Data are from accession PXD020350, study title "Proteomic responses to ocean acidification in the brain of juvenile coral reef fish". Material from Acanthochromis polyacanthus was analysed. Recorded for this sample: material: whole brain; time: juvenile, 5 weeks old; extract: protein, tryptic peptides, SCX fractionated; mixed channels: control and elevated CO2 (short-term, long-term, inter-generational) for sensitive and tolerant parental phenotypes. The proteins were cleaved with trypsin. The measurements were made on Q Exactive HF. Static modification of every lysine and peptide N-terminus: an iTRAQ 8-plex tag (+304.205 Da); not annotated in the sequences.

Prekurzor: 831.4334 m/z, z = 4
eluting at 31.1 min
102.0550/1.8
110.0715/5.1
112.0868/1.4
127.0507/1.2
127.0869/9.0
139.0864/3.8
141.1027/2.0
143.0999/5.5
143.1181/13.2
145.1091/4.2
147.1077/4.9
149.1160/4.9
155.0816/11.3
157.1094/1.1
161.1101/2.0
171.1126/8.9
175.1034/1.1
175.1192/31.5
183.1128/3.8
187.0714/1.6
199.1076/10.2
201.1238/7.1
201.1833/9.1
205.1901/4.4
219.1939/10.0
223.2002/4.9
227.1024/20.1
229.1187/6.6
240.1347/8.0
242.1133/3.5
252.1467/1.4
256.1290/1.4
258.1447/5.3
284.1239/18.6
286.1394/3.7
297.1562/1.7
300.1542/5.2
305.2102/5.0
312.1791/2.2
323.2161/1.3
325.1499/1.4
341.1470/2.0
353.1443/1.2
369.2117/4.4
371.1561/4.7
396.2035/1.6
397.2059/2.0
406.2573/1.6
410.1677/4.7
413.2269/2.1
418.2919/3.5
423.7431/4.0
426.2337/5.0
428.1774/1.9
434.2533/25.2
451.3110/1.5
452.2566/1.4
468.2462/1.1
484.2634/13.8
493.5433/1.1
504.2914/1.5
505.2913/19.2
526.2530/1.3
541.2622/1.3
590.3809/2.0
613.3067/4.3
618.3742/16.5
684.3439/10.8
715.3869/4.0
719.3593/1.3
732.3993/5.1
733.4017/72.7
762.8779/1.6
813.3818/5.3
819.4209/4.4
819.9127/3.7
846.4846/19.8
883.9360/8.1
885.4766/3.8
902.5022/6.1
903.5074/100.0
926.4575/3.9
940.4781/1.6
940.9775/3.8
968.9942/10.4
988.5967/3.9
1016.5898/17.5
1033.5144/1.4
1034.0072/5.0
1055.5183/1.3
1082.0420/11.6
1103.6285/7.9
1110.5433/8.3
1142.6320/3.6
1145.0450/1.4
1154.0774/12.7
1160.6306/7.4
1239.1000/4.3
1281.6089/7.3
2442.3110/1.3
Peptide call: EALDLGISGPEGIEISRPEELEAEATHR
Assignment confidence: very high, 99%
Modifications: only the fixed ones
Elemental formula: C135[13C]7H232N39[15N]O51
Explained intensity: 82%
Bond coverage: 26 of 27
Residues the ladder does not order: P18-E19
Fragment ions:
- 175.1192: y1
- 312.1791: y2
- 413.2269: y3
- 484.2634: y4
- 613.3067: y5
- 684.3439: y6
- 813.3818: y7
- 926.4575: y8
- 1055.5183: y9
- 1281.6089: y11
- 719.3593: y12++
- 762.8779: y13++
- 819.4209: y14++
- 883.9360: y15++
- 940.4781: y16++
- 968.9942: y17++
- 1033.5144: y18++
- 1082.0420: y19++
- 1110.5433: y20++
- 1154.0774: y21++
- 1239.1000: y23++
- 434.2533: b1
- 505.2913: b2
- 618.3742: b3
- 733.4017: b4
- 846.4846: b5
- 903.5074: b6
- 1016.5898: b7
- 1103.6285: b8
- 1160.6306: b9
- 157.1094: y1-H2O
- 396.2035: y3-NH3
- 1145.0450: y21-H2O++
- 715.3869: b4-H2O
- 1142.6320: b9-H2O
- 406.2573: a1
- 590.3809: a3
- 988.5967: a7
- 127.0869: int(GP-CO)
- 143.1181: int(LG-CO)
- 155.0816: int(GP)
- 171.1126: int(LG)
- 183.1128: int(IS-H2O)
- 187.0714: int(EG)
- 199.1076: int(PE-CO)
- 201.1238: int(IS)
- 227.1024: int(PE)
- 229.1187: int(LD)
- 240.1347: int(GIS-H2O)
- 242.1133: int(SGP)
- 258.1447: int(GIS)
- 284.1239: int(GPE)
- 286.1394: int(DLG)
- 300.1542: int(ALD)
- 341.1470: int(GPEG)
- 371.1561: int(SGPE)
- 397.2059: int(PEGI)
- 526.2530: int(PEGIE)
- 102.0550: E immonium
- 110.0715: H immonium
- 112.0868: R-NH3 immonium